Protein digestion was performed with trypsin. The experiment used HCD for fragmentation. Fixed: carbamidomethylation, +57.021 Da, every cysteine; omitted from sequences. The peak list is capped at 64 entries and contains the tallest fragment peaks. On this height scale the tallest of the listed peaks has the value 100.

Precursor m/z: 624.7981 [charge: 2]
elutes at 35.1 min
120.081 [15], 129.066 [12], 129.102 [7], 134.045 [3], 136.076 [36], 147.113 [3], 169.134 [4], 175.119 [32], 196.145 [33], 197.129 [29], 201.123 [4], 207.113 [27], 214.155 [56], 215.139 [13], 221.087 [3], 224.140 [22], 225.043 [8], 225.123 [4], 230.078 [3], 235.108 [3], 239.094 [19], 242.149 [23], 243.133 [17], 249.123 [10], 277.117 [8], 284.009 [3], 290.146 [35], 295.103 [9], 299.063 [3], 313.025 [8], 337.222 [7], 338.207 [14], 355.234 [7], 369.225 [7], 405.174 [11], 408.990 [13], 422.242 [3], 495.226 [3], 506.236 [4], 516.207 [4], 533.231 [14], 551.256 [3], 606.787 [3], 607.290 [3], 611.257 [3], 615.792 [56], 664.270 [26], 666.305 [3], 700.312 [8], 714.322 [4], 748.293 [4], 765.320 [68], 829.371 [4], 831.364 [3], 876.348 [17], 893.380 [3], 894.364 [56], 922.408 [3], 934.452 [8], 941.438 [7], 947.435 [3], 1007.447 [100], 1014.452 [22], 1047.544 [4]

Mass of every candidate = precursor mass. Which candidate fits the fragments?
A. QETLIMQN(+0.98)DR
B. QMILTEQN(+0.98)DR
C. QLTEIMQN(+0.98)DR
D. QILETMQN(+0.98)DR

Choice D (QILETMQN(+0.98)DR). Matched b and y ion counts: 5 for A, 4 for B, 7 for C and 10 for D.

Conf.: near certain
Explained peaks: 175.119 = y1, 290.146 = y2, 405.174 = y3, 533.231 = y4, 664.270 = y5, 765.320 = y6, 894.364 = y7, 1007.447 = y8, 242.149 = b2, 355.234 = b3, 516.207 = y4-NH3, 748.293 = y6-NH3, 876.348 = y7-H2O, 495.226 = y8-H2O²⁺, 224.140 = b2-H2O, 225.123 = b2-NH3, 337.222 = b3-H2O, 338.207 = b3-NH3, 941.438 = b8-H2O, 214.155 = a2, 615.792 = prec-H2O²⁺, 215.139 = int(LE-CO), 243.133 = int(LE)